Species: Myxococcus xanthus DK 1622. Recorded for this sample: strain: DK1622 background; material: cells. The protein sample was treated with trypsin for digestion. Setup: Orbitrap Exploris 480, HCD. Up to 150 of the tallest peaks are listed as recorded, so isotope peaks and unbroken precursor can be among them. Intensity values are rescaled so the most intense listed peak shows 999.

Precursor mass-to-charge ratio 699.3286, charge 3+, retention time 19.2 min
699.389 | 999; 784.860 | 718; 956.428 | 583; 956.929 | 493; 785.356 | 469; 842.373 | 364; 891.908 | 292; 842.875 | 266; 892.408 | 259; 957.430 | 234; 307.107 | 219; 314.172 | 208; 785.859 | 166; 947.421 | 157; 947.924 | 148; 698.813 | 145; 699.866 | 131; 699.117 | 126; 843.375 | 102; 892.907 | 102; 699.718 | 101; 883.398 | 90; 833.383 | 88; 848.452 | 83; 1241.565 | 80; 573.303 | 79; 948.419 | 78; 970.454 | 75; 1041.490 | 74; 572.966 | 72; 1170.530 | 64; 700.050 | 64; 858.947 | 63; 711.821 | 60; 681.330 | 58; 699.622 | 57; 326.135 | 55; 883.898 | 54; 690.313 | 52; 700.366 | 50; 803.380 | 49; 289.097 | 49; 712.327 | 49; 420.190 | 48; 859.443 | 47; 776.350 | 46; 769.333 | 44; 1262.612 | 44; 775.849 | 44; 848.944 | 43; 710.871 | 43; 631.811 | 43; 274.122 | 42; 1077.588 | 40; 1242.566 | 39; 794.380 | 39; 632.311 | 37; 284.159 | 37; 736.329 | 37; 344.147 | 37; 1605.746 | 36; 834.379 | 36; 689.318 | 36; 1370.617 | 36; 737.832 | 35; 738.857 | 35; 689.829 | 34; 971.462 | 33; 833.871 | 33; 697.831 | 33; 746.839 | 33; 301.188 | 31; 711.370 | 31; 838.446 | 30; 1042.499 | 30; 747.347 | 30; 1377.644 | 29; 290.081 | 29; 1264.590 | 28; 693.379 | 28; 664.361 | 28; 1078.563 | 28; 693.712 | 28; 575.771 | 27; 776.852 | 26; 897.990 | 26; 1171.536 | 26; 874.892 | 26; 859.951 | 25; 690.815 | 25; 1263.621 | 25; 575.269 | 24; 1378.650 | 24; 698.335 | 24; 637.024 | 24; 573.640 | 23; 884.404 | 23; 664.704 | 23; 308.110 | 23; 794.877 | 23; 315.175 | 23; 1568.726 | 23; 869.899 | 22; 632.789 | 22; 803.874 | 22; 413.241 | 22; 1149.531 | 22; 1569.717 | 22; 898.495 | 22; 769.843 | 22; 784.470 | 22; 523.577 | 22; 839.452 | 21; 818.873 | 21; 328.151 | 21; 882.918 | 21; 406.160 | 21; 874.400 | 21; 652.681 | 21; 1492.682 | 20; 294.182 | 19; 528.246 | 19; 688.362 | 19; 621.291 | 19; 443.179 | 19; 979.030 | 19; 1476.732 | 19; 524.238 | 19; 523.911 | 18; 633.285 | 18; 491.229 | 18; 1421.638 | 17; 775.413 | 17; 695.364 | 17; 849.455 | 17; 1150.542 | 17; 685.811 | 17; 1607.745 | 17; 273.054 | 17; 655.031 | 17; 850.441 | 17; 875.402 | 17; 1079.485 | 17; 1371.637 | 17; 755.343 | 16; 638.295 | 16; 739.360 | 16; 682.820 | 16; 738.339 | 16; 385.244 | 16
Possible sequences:
1) AIEVDPTEAEAHRDAALC[Carbamidomethyl]Q | secure
Mods: carbamidomethylation on C18; Calculated monoisotopic mass: 2094.9640 Da; Mass error: -0.0 ppm; Intensity explained: 61%; Backbone bonds with an ion: 14 of 18; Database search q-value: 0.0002; Neutral mass: 2094.964 Da; Residues whose order the peaks leave open: A1-I2, R13-A15, C18-Q19
Fragment matches: 274.122 = LC[Carbamidomethyl] internal, 289.097 = y2-H2O, 290.081 = y2-NH3, 307.107 = y2, 308.110 = y2 M+1, 314.172 = b3, 315.175 = b3 M+1, 326.135 = EVD-H2O internal, 328.151 = PTE internal, 344.147 = EVD internal, 385.244 = a4, 413.241 = b4, 420.190 = y3, 443.179 = DPTE internal, 491.229 = y4, 621.291 = y11 2+, 685.811 = y12 2+, 736.329 = y13 2+, 775.849 = y14-H2O 2+, 776.350 = y14-NH3 2+, 776.852 = y14-NH3 2+ M+1, 784.860 = y14 2+, 785.356 = y14 2+ M+1, 785.859 = y14 2+ M+2, 794.380 = b15-H2O 2+, 794.877 = b15-H2O 2+ M+1, 803.380 = b15 2+, 833.383 = y7, 833.871 = y15-NH3 2+, 834.379 = y15-NH3 2+ M+1, 842.373 = y15 2+, 842.875 = y15 2+ M+1, 843.375 = y15 2+ M+2, 883.398 = y16-NH3 2+, 883.898 = y16-NH3 2+ M+1, 884.404 = y16-NH3 2+ M+2, 891.908 = y16 2+, 892.408 = y16 2+ M+1, 892.907 = y16 2+ M+2, 947.421 = y17-H2O 2+, 947.924 = y17-H2O 2+ M+1, 948.419 = y17-H2O 2+ M+2, 956.428 = y17 2+, 956.929 = y17 2+ M+1, 957.430 = y17 2+ M+2, 970.454 = y8, 971.462 = y8 M+1, 1041.490 = y9, 1042.499 = y9 M+1, 1170.530 = y10, 1171.536 = y10 M+1, 1241.565 = y11, 1242.566 = y11 M+1, 1370.617 = y12, 1568.726 = y14, 1569.717 = y14 M+1, 1605.746 = b15